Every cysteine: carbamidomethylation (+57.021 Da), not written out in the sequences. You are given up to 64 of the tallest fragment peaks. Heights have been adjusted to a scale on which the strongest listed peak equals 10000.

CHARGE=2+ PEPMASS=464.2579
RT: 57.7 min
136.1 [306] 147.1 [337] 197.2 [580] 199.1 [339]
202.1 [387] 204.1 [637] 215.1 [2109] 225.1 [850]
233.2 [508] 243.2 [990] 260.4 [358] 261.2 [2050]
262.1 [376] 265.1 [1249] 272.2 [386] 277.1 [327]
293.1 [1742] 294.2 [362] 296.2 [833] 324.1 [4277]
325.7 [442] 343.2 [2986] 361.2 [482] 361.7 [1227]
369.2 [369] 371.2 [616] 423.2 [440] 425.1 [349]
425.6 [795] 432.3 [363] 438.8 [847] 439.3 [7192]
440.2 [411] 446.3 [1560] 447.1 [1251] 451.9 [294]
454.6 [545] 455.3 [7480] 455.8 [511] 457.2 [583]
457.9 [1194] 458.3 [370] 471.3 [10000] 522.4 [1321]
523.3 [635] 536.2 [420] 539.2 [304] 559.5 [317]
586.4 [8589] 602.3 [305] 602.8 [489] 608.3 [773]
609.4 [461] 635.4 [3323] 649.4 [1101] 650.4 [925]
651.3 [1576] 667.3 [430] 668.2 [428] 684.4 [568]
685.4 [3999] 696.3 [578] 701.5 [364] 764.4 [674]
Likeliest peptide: EIVDPLGGK
Probability correct: 0.99
Chemical formula: C41H70N10O14; Theoretical neutral mass: 926.5073 Da; Bonds covered: 6 of 8; Protein match: phosphoribosylformylglycinamidine synthase (AB1Y20_008975, A0AB34K323); Protein's organism: Prymnesium parvum; Observed mass: 926.501 Da; Stretches of unproven order: E1-I2, P5-L6
Fragment ions: 147.1: y1 +K | 204.1: y2 +G | 261.2: y3 +G | 471.3: y5 +PL | 586.4: y6 +D | 685.4: y7 +V | 343.2: y7++ | 243.2: b2 +EI | 457.2: b4 +VD | 667.3: b6 +PL | 225.1: b2-H2O | 324.1: b3-H2O | 439.3: b4-H2O | 536.2: b5-H2O | 649.4: b6-H2O | 215.1: a2 | 455.3: parent-H2O++ | 440.2: b4-H2O isotope

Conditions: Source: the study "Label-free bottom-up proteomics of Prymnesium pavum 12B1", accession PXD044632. Sampled organism(s): Prymnesium parvum. The sample: strain: 12B1; material: lyophilized cell pellet; extract: tryptic peptides (urea/SDS lysate). Protease used: trypsin. Fragmentation by CID; spectra measured on Orbitrap Fusion. Fragment masses are of low resolution, good to about 0.5 m/z.